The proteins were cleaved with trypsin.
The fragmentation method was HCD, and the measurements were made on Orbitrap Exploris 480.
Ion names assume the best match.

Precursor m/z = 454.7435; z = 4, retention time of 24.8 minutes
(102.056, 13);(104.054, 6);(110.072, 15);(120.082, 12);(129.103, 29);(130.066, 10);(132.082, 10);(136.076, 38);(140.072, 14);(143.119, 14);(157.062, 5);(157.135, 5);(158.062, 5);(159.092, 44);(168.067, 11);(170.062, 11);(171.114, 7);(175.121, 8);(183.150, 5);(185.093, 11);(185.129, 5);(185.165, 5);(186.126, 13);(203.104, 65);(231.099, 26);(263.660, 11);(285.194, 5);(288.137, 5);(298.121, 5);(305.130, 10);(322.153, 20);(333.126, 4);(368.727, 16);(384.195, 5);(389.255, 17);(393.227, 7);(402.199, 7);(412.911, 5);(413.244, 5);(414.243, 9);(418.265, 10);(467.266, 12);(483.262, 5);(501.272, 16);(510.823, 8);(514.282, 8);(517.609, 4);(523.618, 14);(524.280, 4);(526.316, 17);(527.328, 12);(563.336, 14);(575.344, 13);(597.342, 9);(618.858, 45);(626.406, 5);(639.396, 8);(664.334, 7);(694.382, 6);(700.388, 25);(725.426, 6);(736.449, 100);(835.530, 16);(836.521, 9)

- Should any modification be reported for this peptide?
  No modifications to list.

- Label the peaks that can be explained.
  175.121: y1 +R
389.255: y3 +TL
526.316: y4 +H
263.660: y4++
639.396: y5 +L
736.449: y6 +P
368.727: y6++
835.530: y7 +V
418.265: y7++
510.823: y9++ +GK
575.344: y10++ +E
618.858: y11++ +S
412.911: y11+++
700.388: y12++ +Y
467.266: y12+++
231.099: b2 +TE
186.126: y3-H2O++
203.104: a2
285.194: GKV internal
402.199: SEGK internal
102.056: imm(E)
110.072: imm(H)
136.076: imm(Y)
159.092: imm(W)
413.244: y11+++ iso1

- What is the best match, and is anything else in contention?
  TEWYSEGKVPLHTLR
Match confidence: firm
Close rivals: n/a

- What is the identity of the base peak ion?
  The peak at m/z 736.449 comes from y6, that is, the last 6 residues (PLHTLR), charge 1+.